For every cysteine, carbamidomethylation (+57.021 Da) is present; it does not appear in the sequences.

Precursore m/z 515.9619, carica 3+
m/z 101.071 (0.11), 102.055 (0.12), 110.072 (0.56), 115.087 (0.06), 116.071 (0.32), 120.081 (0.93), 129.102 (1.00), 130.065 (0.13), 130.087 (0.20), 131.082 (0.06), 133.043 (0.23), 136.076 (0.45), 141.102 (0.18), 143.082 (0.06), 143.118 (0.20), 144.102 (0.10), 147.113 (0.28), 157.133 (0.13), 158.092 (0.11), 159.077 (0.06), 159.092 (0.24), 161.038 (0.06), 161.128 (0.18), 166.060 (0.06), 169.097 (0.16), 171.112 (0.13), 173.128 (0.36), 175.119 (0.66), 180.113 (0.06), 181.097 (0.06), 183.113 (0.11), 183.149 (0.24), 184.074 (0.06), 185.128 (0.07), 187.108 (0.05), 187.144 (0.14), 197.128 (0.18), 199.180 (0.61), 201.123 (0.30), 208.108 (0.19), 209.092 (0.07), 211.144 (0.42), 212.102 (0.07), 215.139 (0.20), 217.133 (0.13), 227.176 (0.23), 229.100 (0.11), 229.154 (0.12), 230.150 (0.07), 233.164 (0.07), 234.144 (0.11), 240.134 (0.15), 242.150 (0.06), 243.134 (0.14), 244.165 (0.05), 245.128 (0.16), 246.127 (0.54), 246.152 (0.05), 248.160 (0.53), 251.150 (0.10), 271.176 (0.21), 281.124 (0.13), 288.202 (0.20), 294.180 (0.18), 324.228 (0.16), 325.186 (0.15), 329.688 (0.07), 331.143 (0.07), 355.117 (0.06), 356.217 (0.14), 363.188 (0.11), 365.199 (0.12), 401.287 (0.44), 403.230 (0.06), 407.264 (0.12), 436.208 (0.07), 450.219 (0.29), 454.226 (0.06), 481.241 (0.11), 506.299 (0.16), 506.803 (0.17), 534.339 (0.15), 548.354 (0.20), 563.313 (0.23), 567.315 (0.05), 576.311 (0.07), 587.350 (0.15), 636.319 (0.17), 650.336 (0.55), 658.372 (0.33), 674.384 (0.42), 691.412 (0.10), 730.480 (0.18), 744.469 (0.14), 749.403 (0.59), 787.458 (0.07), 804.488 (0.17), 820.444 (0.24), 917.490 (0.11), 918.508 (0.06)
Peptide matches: no peptide assigned
Observed mass: 1544.864 Da

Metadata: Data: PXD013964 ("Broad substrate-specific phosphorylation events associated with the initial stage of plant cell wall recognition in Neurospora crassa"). The sample was prepared from Neurospora crassa. Experimental condition: strain: FGSC 2489; genotype: wild type; medium: Vogel's salts, pre-grown on 2% sucrose; treatment: glucomannodextrins; dose: 2 mM; time: 2 minute. Protease for the digest: trypsin. Measured on Q Exactive.